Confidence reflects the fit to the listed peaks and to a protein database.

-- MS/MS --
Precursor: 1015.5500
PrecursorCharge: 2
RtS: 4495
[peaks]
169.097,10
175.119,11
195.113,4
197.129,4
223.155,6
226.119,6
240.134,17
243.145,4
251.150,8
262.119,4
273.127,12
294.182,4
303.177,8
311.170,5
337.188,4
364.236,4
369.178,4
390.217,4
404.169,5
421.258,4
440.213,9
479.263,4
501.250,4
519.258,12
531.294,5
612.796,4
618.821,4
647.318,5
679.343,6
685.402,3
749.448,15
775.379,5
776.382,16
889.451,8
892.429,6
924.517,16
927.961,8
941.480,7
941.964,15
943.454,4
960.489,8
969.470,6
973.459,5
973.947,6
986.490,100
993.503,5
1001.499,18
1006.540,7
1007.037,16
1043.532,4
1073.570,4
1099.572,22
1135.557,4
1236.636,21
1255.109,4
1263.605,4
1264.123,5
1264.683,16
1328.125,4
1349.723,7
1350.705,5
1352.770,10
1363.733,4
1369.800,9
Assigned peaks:
y(1) +R: 175.119
y(3) +FV: 421.258
y(12): 1369.800
y(12)^2: 685.402
y(13)^2 +K: 749.448
b(2) +[Acetyl]-MV: 273.127
b(3) +M: 404.169
y(12)-NH3: 1352.770
b(9)-H2O^2: 519.258
precursor-H2O^2: 1006.540
precursor-NH3^2: 1007.037
Top candidate: [Acetyl]-MVMEKPSPLLVGREFVR, high
Molecular formula: C91H152N24O24S2
Calculated mass: 2029.0853 Da
Error: +0.1 ppm
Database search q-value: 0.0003
Measured neutral mass: 2029.085 Da

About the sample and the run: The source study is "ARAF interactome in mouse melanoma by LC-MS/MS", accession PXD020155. Species: Mus musculus. The sample: strain: NRAS-mutated mouse melanoma cells; material: cultured melanoma cells; medium: HAM F-12 with 10% fetal bovine serum; extract: anti-ARAF immunoprecipitation, on-bead tryptic digest. The enzyme used for digestion was trypsin. The fragmentation method was HCD, and the measurements were made on Q Exactive HF-X.